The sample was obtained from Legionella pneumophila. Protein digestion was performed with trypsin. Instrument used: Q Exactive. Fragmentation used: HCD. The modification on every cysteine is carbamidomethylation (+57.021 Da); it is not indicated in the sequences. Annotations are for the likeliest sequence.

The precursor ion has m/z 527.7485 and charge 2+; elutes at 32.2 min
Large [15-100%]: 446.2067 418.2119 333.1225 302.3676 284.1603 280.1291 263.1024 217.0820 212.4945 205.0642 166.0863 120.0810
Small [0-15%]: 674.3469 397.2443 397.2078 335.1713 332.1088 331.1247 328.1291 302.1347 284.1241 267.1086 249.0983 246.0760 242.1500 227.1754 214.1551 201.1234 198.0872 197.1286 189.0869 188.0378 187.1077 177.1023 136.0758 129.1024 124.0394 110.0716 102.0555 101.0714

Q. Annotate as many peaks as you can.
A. y(1) +F at 166.0863 | y(2) +N at 280.1291 | b(2) +GM(ox) at 205.0642 | b(3) +Q at 333.1225 | b(4) +I at 446.2067 | y(2)-17 at 263.1024 | a(4) at 418.2119 | internal SE-28 at 189.0869 | internal IS at 201.1234 | internal QI-28 at 214.1551 | internal SE at 217.0820 | internal II at 227.1754 | internal QI at 242.1500 | internal SEN at 331.1247 | Q immonium at 101.0714 | E immonium at 102.0555 | F immonium at 120.0810

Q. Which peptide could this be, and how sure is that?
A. GM(ox)QIISENF
Match probability: 99%
Alternatives: none

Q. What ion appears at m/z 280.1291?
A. The signal at m/z 280.1291 is annotated y(2): the last 2 residues (NF), charge 1+.

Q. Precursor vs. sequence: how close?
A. The theoretical value, m/z 527.7473, yields a relative error of +2.2 ppm.